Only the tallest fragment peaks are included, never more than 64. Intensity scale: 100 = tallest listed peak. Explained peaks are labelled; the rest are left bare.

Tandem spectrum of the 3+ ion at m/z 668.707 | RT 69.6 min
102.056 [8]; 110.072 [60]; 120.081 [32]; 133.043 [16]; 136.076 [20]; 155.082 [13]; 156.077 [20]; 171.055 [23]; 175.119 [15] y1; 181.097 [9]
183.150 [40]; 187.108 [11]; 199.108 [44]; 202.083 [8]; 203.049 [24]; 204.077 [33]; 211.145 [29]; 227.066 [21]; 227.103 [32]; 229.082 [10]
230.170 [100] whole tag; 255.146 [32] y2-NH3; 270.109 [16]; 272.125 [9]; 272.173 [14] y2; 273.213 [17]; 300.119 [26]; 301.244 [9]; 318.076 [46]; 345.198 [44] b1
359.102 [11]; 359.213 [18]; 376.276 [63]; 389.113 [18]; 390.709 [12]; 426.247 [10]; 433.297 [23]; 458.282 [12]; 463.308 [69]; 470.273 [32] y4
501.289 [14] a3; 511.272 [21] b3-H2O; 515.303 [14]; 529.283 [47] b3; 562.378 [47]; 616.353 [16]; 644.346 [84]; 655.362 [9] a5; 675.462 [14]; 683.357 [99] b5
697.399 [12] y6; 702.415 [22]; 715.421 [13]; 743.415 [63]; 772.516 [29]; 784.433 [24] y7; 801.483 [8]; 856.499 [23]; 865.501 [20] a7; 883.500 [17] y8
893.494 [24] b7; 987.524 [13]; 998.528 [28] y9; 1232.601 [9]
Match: [+229.1629]-DPSPGPLIDVSNIPTPR
Match confidence: almost certain
Chemical formula: C86[13C]4H147N22[15N]O28 | Calculated monoisotopic mass: 2003.0890 Da | Share of listed intensity explained: 32% | Bond coverage: 11 of 16 | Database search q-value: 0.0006 | Source protein: Exocyst complex component 4 (Exoc4, O35382) | Measured neutral mass: 2003.099 Da | Stretches of unproven order: P2-S3, P4-G5, P6-L7, N12-I13, P14-T15

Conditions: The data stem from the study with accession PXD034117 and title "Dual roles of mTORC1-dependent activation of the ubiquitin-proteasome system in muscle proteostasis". Species: Mus musculus. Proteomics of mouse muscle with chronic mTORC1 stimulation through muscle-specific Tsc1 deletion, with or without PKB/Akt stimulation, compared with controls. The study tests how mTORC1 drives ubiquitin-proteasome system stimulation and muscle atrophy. The enzyme used for digestion was trypsin. What were the spectra measured on? Q Exactive HF.